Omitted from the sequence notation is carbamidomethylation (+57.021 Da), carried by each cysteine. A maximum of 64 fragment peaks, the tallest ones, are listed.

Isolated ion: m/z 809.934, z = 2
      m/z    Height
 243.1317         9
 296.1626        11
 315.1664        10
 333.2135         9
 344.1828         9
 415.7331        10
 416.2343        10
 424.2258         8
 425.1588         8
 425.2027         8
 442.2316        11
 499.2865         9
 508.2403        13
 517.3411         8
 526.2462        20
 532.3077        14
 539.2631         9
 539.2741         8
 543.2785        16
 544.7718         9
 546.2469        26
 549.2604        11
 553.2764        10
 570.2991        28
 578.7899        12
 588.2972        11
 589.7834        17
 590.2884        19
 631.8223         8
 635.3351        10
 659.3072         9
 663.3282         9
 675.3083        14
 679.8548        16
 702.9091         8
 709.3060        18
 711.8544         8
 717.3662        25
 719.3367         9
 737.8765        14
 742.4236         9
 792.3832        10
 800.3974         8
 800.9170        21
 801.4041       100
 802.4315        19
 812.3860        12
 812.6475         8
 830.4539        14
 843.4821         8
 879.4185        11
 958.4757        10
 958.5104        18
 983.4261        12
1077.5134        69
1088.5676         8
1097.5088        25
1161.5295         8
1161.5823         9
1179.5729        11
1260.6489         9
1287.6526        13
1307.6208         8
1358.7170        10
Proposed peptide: RGNIEFLQQ(deam)SLANK - 0.98
Modified residues: deamidation on Q9
Molecular formula: C70H115N21O23
Theoretical neutral mass: 1617.8475 Da
Matched intensity: 26%
Cleavages seen: 7 of 13
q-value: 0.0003
Precursor neutral mass: 1617.853 Da
Identified fragments: 532.3077 y5 | 570.2991 b5 | 717.3662 b6 | 830.4539 b7 | 415.7331 b7(2+) | 958.5104 b8 | 1287.6526 b11 | 1358.7170 b12 | 679.8548 b12(2+) | 315.1664 y3-17 | 1161.5823 y10-17 | 424.2258 b4-17 | 553.2764 b5-17 | 578.7899 b10-18(2+) | 635.3351 b11-18(2+) | 800.9170 precursor-18(2+) | 416.2343 b7(2+)+i

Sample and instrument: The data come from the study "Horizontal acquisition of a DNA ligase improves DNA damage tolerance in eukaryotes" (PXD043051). Sample: Adineta vaga. Experimental condition: material: whole animal soluble protein extract. The enzyme used for digestion was trypsin. For these measurements the instrument was timsTOF Pro.